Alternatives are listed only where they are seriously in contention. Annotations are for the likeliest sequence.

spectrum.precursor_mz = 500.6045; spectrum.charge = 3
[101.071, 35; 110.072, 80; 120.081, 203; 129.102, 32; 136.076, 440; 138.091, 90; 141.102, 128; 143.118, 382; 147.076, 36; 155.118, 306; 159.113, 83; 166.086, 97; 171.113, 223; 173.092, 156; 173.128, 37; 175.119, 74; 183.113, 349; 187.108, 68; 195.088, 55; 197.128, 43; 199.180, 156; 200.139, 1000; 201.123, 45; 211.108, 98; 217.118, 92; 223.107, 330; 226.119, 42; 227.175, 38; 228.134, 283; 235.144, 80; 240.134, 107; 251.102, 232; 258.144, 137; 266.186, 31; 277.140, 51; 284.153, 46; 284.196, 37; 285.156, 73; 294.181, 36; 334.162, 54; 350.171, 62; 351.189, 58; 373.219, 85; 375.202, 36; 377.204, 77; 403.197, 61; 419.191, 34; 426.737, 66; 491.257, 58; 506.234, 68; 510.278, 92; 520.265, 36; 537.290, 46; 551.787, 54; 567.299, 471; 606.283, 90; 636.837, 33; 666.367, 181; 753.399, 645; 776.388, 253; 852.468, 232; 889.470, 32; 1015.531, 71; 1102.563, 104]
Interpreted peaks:
  110.072 immonium H
  136.076 immonium Y
  143.118 internal LG-CO
  159.113 internal VS-CO
  171.113 internal LG
  173.128 internal IS-CO
  183.113 internal IS-H2O
  187.108 internal VS
  195.088 internal GH
  200.139 a2
  201.123 internal IS
  211.108 b2-NH3
  217.118 y2
  223.107 internal SY-CO
  228.134 b2
  240.134 internal GIS-H2O
  251.102 internal SY
  258.144 internal GIS
  284.153 y5 2+
  284.196 internal LGI
  285.156 b3
  350.171 internal SYV
  351.189 internal GHR
  373.219 y3
  377.204 y7 2+
  426.737 y8 2+
  510.278 y4
  551.787 y10 2+
  567.299 y5
  636.837 y12 2+
  666.367 y6
  753.399 y7
  852.468 y8
  1015.531 y9
  1102.563 y10
Peptide candidates:
- NLGISYVSVGHRPT [99%]
Formula: C66H106N20O20
Mass error: +1.6 ppm
Explained intensity: 73%
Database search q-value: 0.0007

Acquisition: Species of origin: Synechococcus elongatus PCC 7942 = FACHB-805. Conditions of this sample: strain: PCC 7942; material: isolated thylakoid membranes; genotype: wild type; medium: BG11; treatment: growth light (40 µmol photons m-2 s-1); time: 14 days. The sample was digested using trypsin. For these measurements the instrument was Q Exactive.